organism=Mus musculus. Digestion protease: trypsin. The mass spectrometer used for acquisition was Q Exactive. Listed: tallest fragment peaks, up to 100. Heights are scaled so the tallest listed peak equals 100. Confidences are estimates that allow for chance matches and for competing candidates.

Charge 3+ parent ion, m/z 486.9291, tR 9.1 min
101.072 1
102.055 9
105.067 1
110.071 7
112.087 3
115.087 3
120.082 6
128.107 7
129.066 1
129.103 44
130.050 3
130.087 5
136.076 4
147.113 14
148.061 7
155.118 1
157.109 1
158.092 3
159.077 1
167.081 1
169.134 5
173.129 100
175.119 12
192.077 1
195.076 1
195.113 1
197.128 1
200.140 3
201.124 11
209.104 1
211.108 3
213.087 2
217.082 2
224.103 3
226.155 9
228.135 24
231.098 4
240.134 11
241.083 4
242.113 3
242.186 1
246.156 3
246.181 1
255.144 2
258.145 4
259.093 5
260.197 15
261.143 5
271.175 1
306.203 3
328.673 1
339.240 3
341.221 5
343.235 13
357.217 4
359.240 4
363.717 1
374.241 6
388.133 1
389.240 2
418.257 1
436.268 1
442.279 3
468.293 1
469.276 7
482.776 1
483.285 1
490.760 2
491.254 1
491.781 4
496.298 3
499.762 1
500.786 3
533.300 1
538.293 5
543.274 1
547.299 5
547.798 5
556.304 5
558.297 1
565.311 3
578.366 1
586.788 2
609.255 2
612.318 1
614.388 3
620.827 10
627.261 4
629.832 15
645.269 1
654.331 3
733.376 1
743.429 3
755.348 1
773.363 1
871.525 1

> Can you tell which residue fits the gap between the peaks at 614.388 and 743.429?
Observed difference: 129.041. Matching residue: glutamate (E). Residue mass: 129.043.

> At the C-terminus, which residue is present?
Glutamate [E].

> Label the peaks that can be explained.
148.061 = y1 +E, 261.143 = y2 +L, 389.240 = y3 +K, 614.388 = y5 +KP, 743.429 = y6 +E, 871.525 = y7 +K, 436.268 = y7^2, 500.786 = y8^2 +E, 565.311 = y9^2 +E, 629.832 = y10^2 +E, 201.124 = b2 +SI, 130.050 = y1-H2O, 491.781 = y8-H2O^2, 556.304 = y9-H2O^2, 620.827 = y10-H2O^2, 173.129 = a2, 339.240 = internal PKL, 388.133 = internal EEE, 102.055 = immonium E

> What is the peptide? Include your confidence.
SIEEEKEKPKLE [99%]

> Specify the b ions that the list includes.
b2.

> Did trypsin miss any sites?
2 altogether: after K6 and K10.